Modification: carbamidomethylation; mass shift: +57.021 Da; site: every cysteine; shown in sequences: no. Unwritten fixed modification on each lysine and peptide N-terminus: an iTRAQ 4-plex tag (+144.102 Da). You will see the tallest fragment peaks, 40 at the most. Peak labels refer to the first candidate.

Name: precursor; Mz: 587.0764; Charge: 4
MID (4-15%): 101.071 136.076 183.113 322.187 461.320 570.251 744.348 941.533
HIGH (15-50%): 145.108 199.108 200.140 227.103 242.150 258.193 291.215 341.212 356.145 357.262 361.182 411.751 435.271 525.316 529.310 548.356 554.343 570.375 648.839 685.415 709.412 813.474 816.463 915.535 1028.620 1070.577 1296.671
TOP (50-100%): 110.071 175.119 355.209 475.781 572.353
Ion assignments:
y1 175.12
y2 322.19
y3 435.27
y4 548.36
y5 685.42
y6 813.47
y7 941.53
y8 1070.58
y10 1296.67
y10 2+ 648.84
b1 258.19
b2 357.26
b4 572.35
b5 709.41
b5 2+ 355.21
b6 2+ 411.75
b7 2+ 475.78
b8 2+ 525.32
b4-H2O 554.34
int(PE-CO) 199.11
int(PE) 227.10
int(LQ) 242.15
int(PEE) 356.15
Imm-Q 101.07
Imm-H 110.07
tag ion 145.11
Call: LVSQHLQVPEEQQHLLFR (confidence 0.99)
Modifications: only the fixed ones | Elemental formula: C103[13C]3H169N30[15N]O29 | Theoretical neutral mass: 2344.2773 Da | Mass error: -0.4 ppm | Explained intensity: 76% | Backbone bonds with an ion: 15 of 17 | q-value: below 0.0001 | Taxon: Mus musculus | Neutral mass: 2344.276 Da

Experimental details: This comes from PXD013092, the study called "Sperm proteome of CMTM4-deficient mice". The sample material stems from Mus musculus. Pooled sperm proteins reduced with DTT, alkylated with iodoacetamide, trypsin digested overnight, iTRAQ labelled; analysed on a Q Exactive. Recorded for this sample: material: sperm; itraq mix: Cmtm4 knockout and wild type. Protease for the digest: trypsin. MS used: Q Exactive.